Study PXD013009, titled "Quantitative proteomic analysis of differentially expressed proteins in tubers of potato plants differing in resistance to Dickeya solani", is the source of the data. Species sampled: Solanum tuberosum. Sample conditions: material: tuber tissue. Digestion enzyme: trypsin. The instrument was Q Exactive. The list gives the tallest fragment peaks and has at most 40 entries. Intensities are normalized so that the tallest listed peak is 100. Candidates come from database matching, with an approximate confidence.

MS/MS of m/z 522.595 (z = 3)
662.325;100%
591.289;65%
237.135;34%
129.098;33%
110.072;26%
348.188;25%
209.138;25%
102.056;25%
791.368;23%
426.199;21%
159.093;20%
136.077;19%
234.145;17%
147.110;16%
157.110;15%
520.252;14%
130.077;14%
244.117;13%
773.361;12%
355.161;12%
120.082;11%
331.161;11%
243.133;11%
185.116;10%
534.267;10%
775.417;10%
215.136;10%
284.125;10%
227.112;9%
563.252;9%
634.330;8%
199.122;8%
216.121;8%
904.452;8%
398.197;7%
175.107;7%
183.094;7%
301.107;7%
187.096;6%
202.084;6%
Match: HVPEGAALEAGWNSK - 0.99
Modified residues: none
Chemical formula: C69H104N20O22
Bonds covered: 9 of 14
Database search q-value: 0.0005
Order taken from the database: H1-V2, P3-G5, A10-G11, S14-K15
Peak labels: b7+ = 662.325, b6+ = 591.289, b2+ = 237.135, immonium H = 110.072, y3+ = 348.188, a2+ = 209.138, immonium E = 102.056, y7+ = 791.368, int. PEGAA = 426.199, immonium W = 159.093, y2+ = 234.145, b5+ = 520.252, y7-H2O+ = 773.361, int. PEGA = 355.161, y3-NH3+ = 331.161, int. LE = 243.133, y4+ = 534.267, b8+ = 775.417, int. PEG = 284.125, a7+ = 634.330, b9+ = 904.452, int. NS = 202.084